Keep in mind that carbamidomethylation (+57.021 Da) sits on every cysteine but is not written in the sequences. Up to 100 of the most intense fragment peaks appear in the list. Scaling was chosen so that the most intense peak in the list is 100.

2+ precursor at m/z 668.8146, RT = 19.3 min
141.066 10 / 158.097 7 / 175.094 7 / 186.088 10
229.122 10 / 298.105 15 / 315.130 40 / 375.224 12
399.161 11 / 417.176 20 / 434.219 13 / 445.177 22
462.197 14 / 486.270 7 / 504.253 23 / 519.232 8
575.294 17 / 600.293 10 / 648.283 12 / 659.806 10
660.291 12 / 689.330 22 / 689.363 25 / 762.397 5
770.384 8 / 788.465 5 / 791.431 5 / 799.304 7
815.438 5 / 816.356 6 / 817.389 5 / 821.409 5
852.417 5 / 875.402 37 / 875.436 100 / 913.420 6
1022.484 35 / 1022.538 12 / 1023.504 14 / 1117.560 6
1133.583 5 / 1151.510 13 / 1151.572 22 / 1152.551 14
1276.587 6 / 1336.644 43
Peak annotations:
* 375.224 = y3
* 575.294 = y5
* 875.436 = y7
* 1022.484 = y8
* 186.088 = b2
* 315.130 = b3
* 462.197 = b4
* 648.283 = b5
* 298.105 = b3-NH3
* 445.177 = b4-NH3
* 659.806 = precursor-H2O++
* 660.291 = precursor-NH3++
* 519.232 = FWNA internal
First choice: ANEFWNAEVEK
Estimated confidence: 0.99
Mods: none
Molecular formula: C60H85N15O20
Precursor mass error: +3.8 ppm
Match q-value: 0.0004
Order not shown by the fragments: A1-N2, A7-E8, V9-K11

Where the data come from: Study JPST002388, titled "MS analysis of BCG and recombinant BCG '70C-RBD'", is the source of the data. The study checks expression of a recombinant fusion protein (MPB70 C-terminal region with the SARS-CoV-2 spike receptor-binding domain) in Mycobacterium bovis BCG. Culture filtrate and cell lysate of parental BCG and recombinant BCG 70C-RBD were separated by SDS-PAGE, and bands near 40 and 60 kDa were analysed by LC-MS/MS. The sample: organism: Mycobacterium bovis BCG; medium: Sauton medium; extract: SDS-PAGE gel band, in-gel trypsin digest. Protease: trypsin. The measurements were made on TripleTOF 5600.